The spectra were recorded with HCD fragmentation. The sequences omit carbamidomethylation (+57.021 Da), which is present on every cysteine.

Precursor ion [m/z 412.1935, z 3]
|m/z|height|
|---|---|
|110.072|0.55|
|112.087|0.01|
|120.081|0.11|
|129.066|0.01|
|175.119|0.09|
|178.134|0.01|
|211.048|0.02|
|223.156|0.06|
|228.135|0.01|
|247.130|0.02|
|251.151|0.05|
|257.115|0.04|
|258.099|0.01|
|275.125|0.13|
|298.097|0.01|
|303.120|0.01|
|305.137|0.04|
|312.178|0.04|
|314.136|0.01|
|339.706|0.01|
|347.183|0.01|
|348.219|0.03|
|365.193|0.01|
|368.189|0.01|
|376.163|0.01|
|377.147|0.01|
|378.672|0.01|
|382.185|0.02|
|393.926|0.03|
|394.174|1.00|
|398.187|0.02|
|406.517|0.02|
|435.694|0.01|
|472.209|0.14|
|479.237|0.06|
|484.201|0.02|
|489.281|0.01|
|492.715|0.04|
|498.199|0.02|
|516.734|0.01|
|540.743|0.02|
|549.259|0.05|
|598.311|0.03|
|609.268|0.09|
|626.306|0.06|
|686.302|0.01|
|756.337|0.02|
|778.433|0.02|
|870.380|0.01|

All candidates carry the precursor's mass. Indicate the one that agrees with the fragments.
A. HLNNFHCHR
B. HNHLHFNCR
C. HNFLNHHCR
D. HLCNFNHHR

A, namely HLNNFHCHR. Counting the matched b and y ions gives 16 for A, 2 for B, 7 for C and 5 for D.

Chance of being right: 99%
Fragment ions: [(110.072, "imm H"), (472.209, "y3"), (120.081, "imm F"), (609.268, "y4"), (175.119, "y1"), (626.306, "b5"), (223.156, "a2"), (479.237, "b4"), (549.259, "y8²⁺"), (251.151, "b2"), (492.715, "y7²⁺"), (312.178, "y2"), (305.137, "y4²⁺"), (598.311, "a5"), (406.517, "precursor-NH3³⁺"), (540.743, "y8-NH3²⁺"), (756.337, "y5"), (484.201, "y7-NH3²⁺"), (382.185, "b6²⁺"), (347.183, "b3-H2O"), (435.694, "y6²⁺"), (298.097, "HC internal"), (112.087, "imm R-NH3"), (228.135, "LN internal"), (378.672, "y5²⁺"), (376.163, "NNF internal"), (365.193, "b3"), (870.380, "y6")]